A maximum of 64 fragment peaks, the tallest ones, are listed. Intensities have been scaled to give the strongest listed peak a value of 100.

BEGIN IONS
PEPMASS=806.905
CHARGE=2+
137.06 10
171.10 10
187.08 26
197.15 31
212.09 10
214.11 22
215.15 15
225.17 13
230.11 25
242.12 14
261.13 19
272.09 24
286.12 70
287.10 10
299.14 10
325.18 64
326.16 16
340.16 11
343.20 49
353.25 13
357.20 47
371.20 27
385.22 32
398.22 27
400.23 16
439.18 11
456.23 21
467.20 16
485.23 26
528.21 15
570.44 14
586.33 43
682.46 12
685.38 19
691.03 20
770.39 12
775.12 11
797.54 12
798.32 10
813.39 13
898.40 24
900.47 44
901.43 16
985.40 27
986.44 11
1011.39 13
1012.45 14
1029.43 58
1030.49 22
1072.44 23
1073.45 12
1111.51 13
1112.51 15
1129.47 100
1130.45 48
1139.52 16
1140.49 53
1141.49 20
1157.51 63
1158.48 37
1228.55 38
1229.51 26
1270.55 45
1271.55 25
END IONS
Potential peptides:
  IGDVVGSSGANQQTSGK[+8.0142]: near certain, 99%
PTMs: a heavy SILAC label on K17 | Chemical formula: C58[13C]6H109N19[15N]2O27 | Calculated monoisotopic mass: 1611.7944 Da | Protein: Phospholipase A-2-activating protein (PLAA, Q9Y263) | Residues: 377-393 | Residues the ladder does not order: I1-G2, G9-A10, N11-Q12, G16-K17
Ions assigned: 212.09 [y2]; 299.14 [y3]; 400.23 [y4]; 528.21 [y5]; 770.39 [y7]; 898.40 [y9]; 985.40 [y10]; 1072.44 [y11]; 1129.47 [y12]; 1228.55 [y13]; 171.10 [b2]; 286.12 [b3]; 385.22 [b4]; 137.06 [y1-H2O]; 1111.51 [y12-H2O]; 1112.51 [y12-NH3]; 357.20 [a4]; 456.23 [a5]; 986.44 [y10 isotope]; 1073.45 [y11 isotope]; 1130.45 [y12 isotope]; 1229.51 [y13 isotope]

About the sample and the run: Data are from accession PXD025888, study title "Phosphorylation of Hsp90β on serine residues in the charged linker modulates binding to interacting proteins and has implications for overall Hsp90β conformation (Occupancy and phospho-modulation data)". Taxon: Homo sapiens. Spectra were acquired on Orbitrap Fusion. Expect fragment mass errors of up to 0.5 m/z.